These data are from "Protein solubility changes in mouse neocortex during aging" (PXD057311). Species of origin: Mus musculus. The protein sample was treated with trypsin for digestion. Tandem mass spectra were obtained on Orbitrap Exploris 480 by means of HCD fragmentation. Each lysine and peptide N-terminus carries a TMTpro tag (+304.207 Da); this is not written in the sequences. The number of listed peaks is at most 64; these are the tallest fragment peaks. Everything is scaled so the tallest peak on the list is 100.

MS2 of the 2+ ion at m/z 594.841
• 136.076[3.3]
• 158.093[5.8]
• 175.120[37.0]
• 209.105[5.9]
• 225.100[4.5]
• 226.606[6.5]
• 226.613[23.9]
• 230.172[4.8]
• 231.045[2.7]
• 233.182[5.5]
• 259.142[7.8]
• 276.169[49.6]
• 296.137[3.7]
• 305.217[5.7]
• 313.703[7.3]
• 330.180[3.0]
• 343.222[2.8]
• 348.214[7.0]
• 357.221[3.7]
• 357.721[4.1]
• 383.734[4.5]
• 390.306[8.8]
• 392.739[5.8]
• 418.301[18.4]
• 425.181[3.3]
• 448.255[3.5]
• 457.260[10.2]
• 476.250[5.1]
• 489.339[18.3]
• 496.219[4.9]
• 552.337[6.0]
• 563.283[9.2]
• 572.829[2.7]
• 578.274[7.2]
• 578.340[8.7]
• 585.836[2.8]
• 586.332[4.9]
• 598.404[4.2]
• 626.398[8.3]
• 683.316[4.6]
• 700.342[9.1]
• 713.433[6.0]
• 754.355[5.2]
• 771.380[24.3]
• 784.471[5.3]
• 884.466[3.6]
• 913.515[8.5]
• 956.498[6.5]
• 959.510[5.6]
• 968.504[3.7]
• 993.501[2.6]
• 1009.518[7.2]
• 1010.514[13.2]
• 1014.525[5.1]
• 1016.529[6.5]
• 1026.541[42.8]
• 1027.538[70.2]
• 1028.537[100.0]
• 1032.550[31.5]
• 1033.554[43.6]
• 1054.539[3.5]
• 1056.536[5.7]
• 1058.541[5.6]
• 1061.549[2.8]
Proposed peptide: IAHSAETR, 99%
PTMs: only the fixed ones | Molecular formula: C44[13C]7H86N14[15N]2O16 | Calculated mass: 1187.6583 Da | Intensity explained: 39% | Protein's organism: Mus musculus | Residues the ladder does not order: none
Fragment matches:
158.093 y1-NH3
175.120 y1
259.142 y2-NH3
276.169 y2
296.137 AHS internal
305.217 whole tag
348.214 b4-H2O(2+)
357.221 b4(2+)
383.734 b5-H2O(2+)
390.306 a1
392.739 b5(2+)
418.301 b1
425.181 HSAE internal
448.255 b6-H2O(2+)
457.260 b6(2+)
476.250 y4
489.339 b2
563.283 y5
585.836 prec-H2O(2+)
586.332 prec-NH3(2+)
598.404 a3
626.398 b3
683.316 y6-NH3
700.342 y6
713.433 b4
754.355 y7-NH3
771.380 y7
784.471 b5
913.515 b6